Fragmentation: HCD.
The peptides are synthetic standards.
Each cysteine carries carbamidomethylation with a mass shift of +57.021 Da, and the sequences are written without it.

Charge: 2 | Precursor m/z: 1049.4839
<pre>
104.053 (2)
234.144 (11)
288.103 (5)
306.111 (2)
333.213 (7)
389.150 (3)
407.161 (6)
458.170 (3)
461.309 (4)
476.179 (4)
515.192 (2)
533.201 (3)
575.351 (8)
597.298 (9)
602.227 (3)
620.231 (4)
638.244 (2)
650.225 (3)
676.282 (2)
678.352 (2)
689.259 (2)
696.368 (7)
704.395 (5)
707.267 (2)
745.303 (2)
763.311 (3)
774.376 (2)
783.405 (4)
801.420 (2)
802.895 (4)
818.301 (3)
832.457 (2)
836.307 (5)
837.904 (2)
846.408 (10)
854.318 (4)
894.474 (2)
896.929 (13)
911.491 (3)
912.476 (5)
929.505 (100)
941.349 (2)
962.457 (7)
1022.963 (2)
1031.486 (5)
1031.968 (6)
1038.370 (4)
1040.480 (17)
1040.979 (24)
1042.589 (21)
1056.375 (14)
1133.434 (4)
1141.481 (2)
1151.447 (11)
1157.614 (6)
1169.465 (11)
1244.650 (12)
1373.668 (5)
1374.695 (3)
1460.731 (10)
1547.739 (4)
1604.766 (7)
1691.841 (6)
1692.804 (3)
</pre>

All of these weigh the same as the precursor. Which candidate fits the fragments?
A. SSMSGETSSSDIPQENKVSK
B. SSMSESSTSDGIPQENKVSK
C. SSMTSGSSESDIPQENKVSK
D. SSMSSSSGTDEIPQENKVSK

C

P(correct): 99%
Annotated peaks: {"y(2)": 234.144, "y(3)": 333.213, "y(4)": 461.309, "y(5)": 575.351, "y(6)": 704.395, "y(7)": 832.457, "y(8)": 929.505, "y(9)": 1042.589, "y(10)": 1157.614, "y(11)": 1244.650, "y(13)": 1460.731, "y(14)": 1547.739, "y(14)++": 774.376, "y(15)": 1604.766, "y(15)++": 802.895, "y(16)++": 846.408, "y(17)++": 896.929, "y(18)++": 962.457, "b(3)": 306.111, "b(4)": 407.161, "b(7)": 638.244, "b(9)": 854.318, "b(10)": 941.349, "b(11)": 1056.375, "b(12)": 1169.465, "y(8)-H2O": 911.491, "y(8)-NH3": 912.476, "y(12)-H2O++": 678.352, "y(16)-NH3++": 837.904, "b(3)-H2O": 288.103, "b(4)-H2O": 389.150, "b(5)-H2O": 476.179, "b(6)-H2O": 533.201, "b(7)-H2O": 620.231, "b(8)-H2O": 707.267, "b(9)-H2O": 836.307, "b(11)-H2O": 1038.370, "b(12)-H2O": 1151.447, "prec-H2O++": 1040.480, "prec-NH3++": 1040.979, "internal PQENK": 597.298, "internal PQENKV": 696.368, "immonium M": 104.053}